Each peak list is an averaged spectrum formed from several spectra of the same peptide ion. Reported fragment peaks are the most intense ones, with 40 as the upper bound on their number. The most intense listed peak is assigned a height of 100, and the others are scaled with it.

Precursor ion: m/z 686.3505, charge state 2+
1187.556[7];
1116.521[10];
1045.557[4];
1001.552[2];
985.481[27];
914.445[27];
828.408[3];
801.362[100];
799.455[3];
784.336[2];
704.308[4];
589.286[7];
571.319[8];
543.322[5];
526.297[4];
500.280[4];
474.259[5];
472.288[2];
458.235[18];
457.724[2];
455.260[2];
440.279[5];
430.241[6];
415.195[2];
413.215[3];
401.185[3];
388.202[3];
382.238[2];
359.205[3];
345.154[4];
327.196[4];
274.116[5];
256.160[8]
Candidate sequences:
- ALAMALPDDAEVR [99%]
Calculated mass: 1370.6864 Da
Share of listed intensity explained: 84%
What each peak is: y7 (801.362); y9 (985.481); y8 (914.445); b5 (458.235); y10 (1116.521); b3 (256.160); b6 (571.319); y11 (1187.556); y5 (589.286); a5 (430.241); internal-AMA (274.116); a6 (543.322); y4 (474.259); y6 (704.308); internal-MALP (413.215); y7++ (401.185); y8++ (457.724); y7-NH3 (784.336)

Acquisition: The material is from Zea mays. Fragmentation | CID.